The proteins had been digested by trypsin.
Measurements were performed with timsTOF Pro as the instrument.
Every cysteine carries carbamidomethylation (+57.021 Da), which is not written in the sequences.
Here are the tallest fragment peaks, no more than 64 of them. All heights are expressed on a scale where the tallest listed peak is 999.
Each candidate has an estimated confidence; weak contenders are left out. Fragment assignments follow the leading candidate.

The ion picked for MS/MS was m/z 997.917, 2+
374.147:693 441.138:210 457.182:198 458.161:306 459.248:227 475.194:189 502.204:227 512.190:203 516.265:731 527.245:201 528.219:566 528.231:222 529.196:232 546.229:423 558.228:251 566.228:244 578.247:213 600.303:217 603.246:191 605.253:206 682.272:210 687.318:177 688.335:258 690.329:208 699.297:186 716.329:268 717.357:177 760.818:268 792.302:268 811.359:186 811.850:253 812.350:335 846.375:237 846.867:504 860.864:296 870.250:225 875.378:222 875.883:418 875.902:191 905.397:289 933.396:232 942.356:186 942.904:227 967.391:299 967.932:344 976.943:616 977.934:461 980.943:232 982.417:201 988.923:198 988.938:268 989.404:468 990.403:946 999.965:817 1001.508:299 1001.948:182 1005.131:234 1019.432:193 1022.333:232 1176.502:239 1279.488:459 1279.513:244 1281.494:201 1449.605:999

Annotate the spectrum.
- y3, 459.248
- y4, 516.265
- y8, 1019.432
- y10, 1279.513
- y12, 1449.605
- y13^2, 760.818
- y14^2, 811.359
- y15^2, 875.378
- b3, 374.147
- b4, 475.194
- b5, 546.229
- b6, 603.246
- b7, 716.329
- b4-H2O, 457.182
- b4-NH3, 458.161
- b5-H2O, 528.219
- b5-NH3, 529.196
- b7-NH3, 699.297
- prec-H2O^2, 988.923
- prec-NH3^2, 989.404
- y15^2 isotope, 875.883

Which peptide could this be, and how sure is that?
NMQTAGLEMDICDGHFR
Certainty: almost certain, 99%

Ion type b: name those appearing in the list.
b3, b4, b5, b6 and b7.

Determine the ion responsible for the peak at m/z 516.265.
It is y4 at m/z 516.265: the last 4 residues (GHFR), charge 1+.

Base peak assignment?
The peak at m/z 1449.605 is assigned to y12, which represents the last 12 residues (GLEMDICDGHFR), charge 1+.